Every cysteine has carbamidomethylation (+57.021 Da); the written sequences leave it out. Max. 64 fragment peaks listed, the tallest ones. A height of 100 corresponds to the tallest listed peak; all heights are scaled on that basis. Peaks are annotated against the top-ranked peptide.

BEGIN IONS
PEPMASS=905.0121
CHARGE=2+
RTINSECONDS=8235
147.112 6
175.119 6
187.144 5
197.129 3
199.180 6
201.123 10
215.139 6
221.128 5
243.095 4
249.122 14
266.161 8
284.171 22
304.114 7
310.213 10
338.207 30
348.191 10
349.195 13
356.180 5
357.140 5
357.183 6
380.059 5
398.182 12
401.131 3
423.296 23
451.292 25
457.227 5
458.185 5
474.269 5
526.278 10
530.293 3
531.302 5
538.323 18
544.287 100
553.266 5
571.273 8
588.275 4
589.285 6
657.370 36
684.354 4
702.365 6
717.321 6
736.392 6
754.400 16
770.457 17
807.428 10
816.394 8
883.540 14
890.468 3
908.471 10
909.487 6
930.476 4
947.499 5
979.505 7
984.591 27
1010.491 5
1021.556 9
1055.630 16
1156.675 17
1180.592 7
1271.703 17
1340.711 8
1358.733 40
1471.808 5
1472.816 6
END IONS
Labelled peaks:
ion	m/z
y4	544.29
y12	1358.73
y5	657.37
b3	338.21
y8	984.59
b4	451.29
a4	423.30
y2	284.17
b5	538.32
y6	770.46
y11	1271.70
y10	1156.68
b7	754.40
y9	1055.63
y7	883.54
int PYH	398.18
b8-H2O	807.43
b9-H2O	908.47
a3	310.21
y4-H2O	526.28
int IS	201.12
b10-H2O	1021.56
y2-H2O	266.16
y12-H2O	1340.71
int SDT	304.11
int TL	215.14
b7-H2O	736.39
y1	147.11
y13 isotope	1472.82
int TL-CO	187.14
y13	1471.81
a2	197.13
Candidate sequences: {"(pyro)-QLLISDTATLILPYHK": "50%", "(pyro)-QLLISDTATIILPYHK": "50%"}
Leucine and isoleucine cannot be told apart here.

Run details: Whole cell extracts or sucrose-gradient fractions digested with LysC/trypsin (iST PreOmics kit); nano-LC C18 with DMSO/formic acid gradients; data-dependent positive mode on Q Exactive (HCD) or LTQ Orbitrap Velos (CID); MaxQuant label-free quantification. Recorded for this sample: organism: Bdellovibrio bacteriovorus; material: cells; extract: whole cell extract; method: Q Exactive, HCD, 120 min gradient. Cleaved with trypsin. MS/MS fragmentation: HCD.